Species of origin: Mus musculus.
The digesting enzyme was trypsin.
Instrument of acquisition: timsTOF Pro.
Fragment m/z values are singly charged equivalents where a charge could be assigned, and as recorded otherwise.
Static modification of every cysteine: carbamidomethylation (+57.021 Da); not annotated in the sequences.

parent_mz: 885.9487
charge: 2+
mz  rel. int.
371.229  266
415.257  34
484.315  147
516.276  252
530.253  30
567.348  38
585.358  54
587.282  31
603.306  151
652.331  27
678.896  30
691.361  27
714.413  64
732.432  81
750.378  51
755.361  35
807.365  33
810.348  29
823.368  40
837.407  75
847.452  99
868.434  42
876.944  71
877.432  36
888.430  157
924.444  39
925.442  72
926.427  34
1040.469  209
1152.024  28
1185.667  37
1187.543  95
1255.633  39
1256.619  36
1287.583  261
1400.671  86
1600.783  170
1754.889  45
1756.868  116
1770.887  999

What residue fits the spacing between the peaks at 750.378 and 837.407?
Observed difference: 87.029. Matching residue: serine (S). Residue mass: 87.032.

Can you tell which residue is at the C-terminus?
It is lysine (K).

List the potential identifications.
GLK[Lactyl]LTFDSSFSPNTGK (good, 90%)

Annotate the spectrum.
371.229 = b3 | 415.257 = int K[Lactyl]LT | 484.315 = b4 | 516.276 = y5 | 567.348 = b5-H2O | 585.358 = b5 | 603.306 = y6 | 714.413 = b6-H2O | 732.432 = b6 | 750.378 = y7 | 837.407 = y8 | 847.452 = b7 | 876.944 = p-H2O++ | 877.432 = p-NH3++ | 924.444 = y9 | 1255.633 = b11 | 1287.583 = y12 | 1400.671 = y13 | 1600.783 = y14 | 1770.887 = p

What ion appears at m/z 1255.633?
The m/z 1255.633 peak is b11, meaning the first 11 residues (GLKLTFDSSFS), charge 1+.